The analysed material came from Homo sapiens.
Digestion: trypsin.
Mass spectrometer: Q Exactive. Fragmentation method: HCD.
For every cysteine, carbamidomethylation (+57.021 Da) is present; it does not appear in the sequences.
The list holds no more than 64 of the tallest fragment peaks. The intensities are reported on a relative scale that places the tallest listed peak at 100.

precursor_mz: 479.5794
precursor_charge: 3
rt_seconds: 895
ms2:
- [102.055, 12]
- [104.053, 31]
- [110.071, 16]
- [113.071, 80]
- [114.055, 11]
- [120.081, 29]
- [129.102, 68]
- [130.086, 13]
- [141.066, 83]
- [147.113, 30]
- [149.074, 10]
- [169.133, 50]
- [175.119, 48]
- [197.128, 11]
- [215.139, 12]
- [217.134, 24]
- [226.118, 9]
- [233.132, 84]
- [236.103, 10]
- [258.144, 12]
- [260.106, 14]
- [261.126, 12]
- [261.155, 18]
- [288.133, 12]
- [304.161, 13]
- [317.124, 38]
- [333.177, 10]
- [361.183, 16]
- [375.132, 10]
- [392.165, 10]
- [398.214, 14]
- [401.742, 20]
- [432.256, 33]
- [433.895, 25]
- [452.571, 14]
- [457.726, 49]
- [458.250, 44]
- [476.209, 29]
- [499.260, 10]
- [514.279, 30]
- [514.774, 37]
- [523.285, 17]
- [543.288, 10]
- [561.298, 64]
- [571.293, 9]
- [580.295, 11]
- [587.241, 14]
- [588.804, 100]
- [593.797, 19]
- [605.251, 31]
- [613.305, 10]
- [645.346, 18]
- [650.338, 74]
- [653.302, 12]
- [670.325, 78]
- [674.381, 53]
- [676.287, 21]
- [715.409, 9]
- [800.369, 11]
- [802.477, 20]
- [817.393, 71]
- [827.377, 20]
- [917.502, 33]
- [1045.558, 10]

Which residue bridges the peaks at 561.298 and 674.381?
Peak-to-peak difference 113.083; matches leucine or isoleucine (L/I), residue mass 113.084.

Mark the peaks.
m/z 175.12: y1
m/z 304.16: y2
m/z 432.26: y3
m/z 561.30: y4
m/z 674.38: y5
m/z 802.48: y6
m/z 401.74: y6++
m/z 917.50: y7
m/z 1045.56: y8
m/z 523.29: y8++
m/z 588.80: y9++
m/z 645.35: y10++
m/z 261.13: b2
m/z 392.17: b3
m/z 543.29: y4-H2O
m/z 514.28: y8-H2O++
m/z 514.77: y8-NH3++
m/z 580.30: y9-NH3++
m/z 197.13: b2-CH4SO
m/z 233.13: a2
m/z 375.13: int(MQD)
m/z 102.06: immonium E
m/z 104.05: immonium M

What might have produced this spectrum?
M(+15.99)IMQDKLEKER [confident, 99%]

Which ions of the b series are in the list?
b2 and b3.